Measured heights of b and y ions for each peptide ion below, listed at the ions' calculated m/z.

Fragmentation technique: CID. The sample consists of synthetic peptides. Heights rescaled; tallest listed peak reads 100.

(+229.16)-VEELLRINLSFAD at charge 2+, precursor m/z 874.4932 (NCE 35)
329.239 4 b1
458.281 6 b2
468.251 2 y8++
485.300 3 b6++
541.842 2 b7++
552.266 2 y5
587.324 12 b3
598.864 5 b8++
645.856 4 y11++
655.406 3 b9++
666.309 2 y6
698.922 19 b10++
700.408 11 b4
710.378 3 y12++
772.456 33 b11++
779.393 7 y7
807.974 100 b12++
813.492 11 b5
935.495 7 y8
969.593 6 b6
1048.579 6 y9
1082.677 3 b7
1161.663 7 y10
1196.720 4 b8
1290.705 9 y11
1419.748 12 y12

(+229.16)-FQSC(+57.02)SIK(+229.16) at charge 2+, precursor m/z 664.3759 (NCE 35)
368.715 1 y4++
376.276 100 y1
377.239 64 b1
412.231 4 y5++
476.260 5 y6++
489.360 32 y2
505.297 63 b2
576.392 62 y3
592.329 83 b3
736.422 38 y4
752.360 17 b4
823.455 68 y5
839.392 32 b5
951.513 50 y6
952.476 60 b6

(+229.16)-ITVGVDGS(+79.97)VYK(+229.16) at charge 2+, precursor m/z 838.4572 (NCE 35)
343.254 21 b1
376.276 33 y1
444.302 13 b2
489.231 10 y6++
539.339 20 y2
543.370 19 b3
600.392 9 b4
616.810 2 y9++
638.407 25 y3
667.334 3 y10++
699.460 25 b5
814.487 100 b6
862.427 18 y5
871.509 6 b7
977.454 11 y6
1038.507 2 b8
1076.523 2 y7
1133.544 16 y8
1232.613 5 y9
1300.639 16 b10
1333.660 11 y10

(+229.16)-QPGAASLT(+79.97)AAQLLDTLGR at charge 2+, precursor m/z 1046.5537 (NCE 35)
345.224 4 y3
358.229 62 b1
446.272 48 y4
455.282 2 b2
493.785 1 y9++
512.303 5 b3
529.304 1 y10++
561.299 13 y5
583.340 14 b4
619.811 2 y11++
654.377 22 b5
674.383 14 y6
676.353 2 y12++
719.869 2 y13++
741.409 15 b6
755.387 4 y14++
787.467 50 y7
790.906 3 y15++
819.417 53 y16++
854.493 15 b7
867.943 11 y17++
915.526 30 y8
986.563 42 y9
1057.600 100 y10
1106.544 6 b9
1177.582 13 b10
1238.614 7 y11
1305.640 10 b11
1351.698 3 y12
1418.724 6 b12
1438.730 9 y13
1509.767 6 y14
1531.808 7 b13
1580.804 3 y15
1637.826 52 y16
1646.835 16 b14
1734.879 47 y17
1747.883 3 b15
1860.967 1 b16
1917.988 4 b17

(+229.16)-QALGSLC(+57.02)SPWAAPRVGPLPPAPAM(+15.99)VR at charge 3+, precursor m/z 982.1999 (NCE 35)
358.229 33 b1
429.266 33 b2
542.350 33 b3
686.403 33 b5
950.025 100 y18++
1046.550 100 b8
1178.644 67 b21++
1202.125 100 y23++
1227.170 67 b22++
1258.667 67 y24++
1262.688 67 b23++
1294.185 100 y25++

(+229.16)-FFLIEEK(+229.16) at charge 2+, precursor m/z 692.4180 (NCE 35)
376.276 52 y1
377.239 62 b1
505.318 61 y2
524.307 73 b2
634.361 82 y3
637.391 95 b3
747.445 89 y4
750.475 63 b4
860.529 66 y5
879.518 65 b5
1007.597 100 y6
1008.560 65 b6

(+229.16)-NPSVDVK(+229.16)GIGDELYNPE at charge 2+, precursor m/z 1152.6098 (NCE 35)
344.213 3 b1
528.298 2 b3
627.366 3 b4
628.374 3 b8++
684.916 6 b9++
713.427 2 b10++
742.393 18 b5
770.940 19 b11++
835.462 17 b12++
841.462 3 b6
892.004 18 b13++
973.535 26 b14++
1030.557 100 b15++
1079.083 7 b16++
1106.500 1 y10
1198.720 5 b7
1255.741 2 b8
1368.825 4 b9
1463.758 2 y11
1540.874 4 b11
1562.826 6 y12
1677.853 1 y13
1946.063 1 b14
1961.006 2 y16

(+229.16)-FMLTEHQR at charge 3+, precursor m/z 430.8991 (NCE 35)
175.119 12 y1
220.622 57 y3++
285.143 8 y4++
303.178 55 y2
335.667 36 y5++
377.239 22 b1
392.209 7 y6++
440.236 100 y3
457.729 2 y7++
494.760 15 b6++
508.279 97 b2
558.789 17 b7++
569.279 66 y4
621.363 76 b3
670.327 44 y5
722.411 23 b4
783.411 4 y6
851.453 26 b5

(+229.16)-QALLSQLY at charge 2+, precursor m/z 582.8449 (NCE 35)
295.165 25 y2
423.224 10 y3
510.256 35 y4
542.350 15 b3
623.340 10 y5
655.434 60 b4
742.466 15 b5
870.525 100 b6
983.609 10 b7

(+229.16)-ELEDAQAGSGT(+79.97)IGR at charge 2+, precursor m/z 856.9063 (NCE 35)
345.224 25 y3
359.213 10 b1
463.708 2 y9++
472.297 11 b2
556.740 3 y11++
583.260 2 y5
601.339 23 b3
621.262 2 y12++
670.292 5 y6
677.804 5 y13++
716.366 100 b4
727.313 16 y7
787.404 13 b5
798.351 23 y8
915.462 22 b6
986.499 22 b7
997.446 48 y10
1043.521 7 b8
1112.473 12 y11
1130.553 5 b9
1187.574 3 b10
1241.516 5 y12
1354.600 4 y13
1368.588 2 b11
1538.694 7 b13

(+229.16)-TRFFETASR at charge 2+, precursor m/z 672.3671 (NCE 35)
262.151 3 y2
331.218 12 b1
333.188 4 y3
391.232 3 b4++
429.211 3 y7++
434.236 100 y4
455.753 13 b5++
487.319 19 b2
506.277 7 b6++
507.262 9 y8++
541.795 16 b7++
563.278 13 y5
585.311 45 b8++
634.387 13 b3
710.347 13 y6
781.456 13 b4
857.415 43 y7
910.498 90 b5
1011.546 4 b6
1013.516 4 y8
1082.583 12 b7
1169.615 46 b8